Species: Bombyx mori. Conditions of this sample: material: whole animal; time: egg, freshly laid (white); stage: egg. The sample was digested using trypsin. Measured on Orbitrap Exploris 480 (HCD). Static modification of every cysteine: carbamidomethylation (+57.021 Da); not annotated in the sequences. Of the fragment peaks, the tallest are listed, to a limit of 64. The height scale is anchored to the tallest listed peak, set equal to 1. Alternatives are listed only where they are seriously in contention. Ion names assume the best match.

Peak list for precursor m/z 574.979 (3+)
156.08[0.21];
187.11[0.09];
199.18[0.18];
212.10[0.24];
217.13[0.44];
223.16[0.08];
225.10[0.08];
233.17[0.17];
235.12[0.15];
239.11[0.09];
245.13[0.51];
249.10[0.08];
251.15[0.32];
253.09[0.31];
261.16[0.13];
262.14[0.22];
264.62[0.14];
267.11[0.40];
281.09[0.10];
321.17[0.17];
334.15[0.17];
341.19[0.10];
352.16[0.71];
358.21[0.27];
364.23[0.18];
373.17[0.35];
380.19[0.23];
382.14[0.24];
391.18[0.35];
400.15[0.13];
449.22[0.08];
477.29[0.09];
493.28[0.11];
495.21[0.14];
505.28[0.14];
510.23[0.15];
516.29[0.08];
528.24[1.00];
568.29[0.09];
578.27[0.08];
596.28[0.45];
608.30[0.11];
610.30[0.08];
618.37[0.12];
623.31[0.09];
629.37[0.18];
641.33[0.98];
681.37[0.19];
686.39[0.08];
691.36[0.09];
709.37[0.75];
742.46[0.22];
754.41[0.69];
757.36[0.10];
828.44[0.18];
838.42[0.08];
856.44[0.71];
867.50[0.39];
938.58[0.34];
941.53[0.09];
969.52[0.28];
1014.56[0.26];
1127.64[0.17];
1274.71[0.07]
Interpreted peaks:
y2 +DK 262.14
y3 +E 391.18
y4 +H 528.24
y4 2+ 264.62
y5 +L 641.33
y5 2+ 321.17
y6 +I 754.41
y7 +L 867.50
y8 +F 1014.56
y9 +L 1127.64
y10 +F 1274.71
y11 2+ +P 686.39
b3 +VDH 352.16
b4 +P 449.22
b5 +F 596.28
b6 +L 709.37
b7 +F 856.44
b8 +L 969.52
y3-H2O 373.17
y4-H2O 510.23
y5-H2O 623.31
b3-H2O 334.15
b6-H2O 691.36
b7-H2O 838.42
a2 187.11
a5 568.29
a6 681.37
a7 828.44
a8 941.53
internal PF-CO 217.13
internal LH-CO 223.16
internal DH-CO 225.10
internal FL-CO 233.17
internal HP 235.12
internal HE-CO 239.11
internal PF 245.13
internal HE-H2O 249.10
internal LH 251.15
internal DH 253.09
internal FL 261.16
internal HE 267.11
internal PFL 358.21
internal LHE 380.19
internal HED 382.14
internal ILHE 493.28
internal PFLF 505.28
internal PFLFL 618.37
Peptide: VDHPFLFLILHEDK
Assignment confidence: 99%
Mods: none; Formula: C83H123N19O21; Calculated mass: 1721.9141 Da; Cleavages seen: 10 of 13; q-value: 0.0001; Protein: Chymotrypsin inhibitor CI-8A (Q967V9); Location: 373-386